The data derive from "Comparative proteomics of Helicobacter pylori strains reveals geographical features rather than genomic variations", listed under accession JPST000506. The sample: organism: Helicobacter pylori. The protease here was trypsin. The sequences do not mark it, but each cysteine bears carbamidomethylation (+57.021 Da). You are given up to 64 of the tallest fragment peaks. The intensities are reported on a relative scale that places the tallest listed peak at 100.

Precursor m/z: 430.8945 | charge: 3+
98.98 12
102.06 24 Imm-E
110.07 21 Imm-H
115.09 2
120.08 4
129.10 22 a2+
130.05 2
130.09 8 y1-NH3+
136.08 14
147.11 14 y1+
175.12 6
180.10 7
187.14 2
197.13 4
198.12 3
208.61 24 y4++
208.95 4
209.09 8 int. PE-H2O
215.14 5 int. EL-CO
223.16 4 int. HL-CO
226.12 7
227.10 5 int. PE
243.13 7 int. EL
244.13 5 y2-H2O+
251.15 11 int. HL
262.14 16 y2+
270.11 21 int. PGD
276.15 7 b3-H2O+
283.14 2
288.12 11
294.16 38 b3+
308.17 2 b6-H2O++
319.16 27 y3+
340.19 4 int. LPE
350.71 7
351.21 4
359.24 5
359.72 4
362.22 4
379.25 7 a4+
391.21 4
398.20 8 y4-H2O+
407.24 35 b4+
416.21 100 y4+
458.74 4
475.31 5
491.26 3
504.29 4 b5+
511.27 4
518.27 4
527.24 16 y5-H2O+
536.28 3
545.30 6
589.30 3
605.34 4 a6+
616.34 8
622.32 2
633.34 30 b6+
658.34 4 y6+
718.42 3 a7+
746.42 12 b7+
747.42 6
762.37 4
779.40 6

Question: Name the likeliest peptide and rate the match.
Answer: GVHLPELEPGDK
Probability correct: 0.99

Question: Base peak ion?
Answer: The signal at m/z 416.21 is annotated y4+: the last 4 residues (PGDK), charge 1+.

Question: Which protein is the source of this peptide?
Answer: Diaminopimelate decarboxylase (lysA, A0AAE7DTI7, Helicobacter pylori), residues 338 to 349.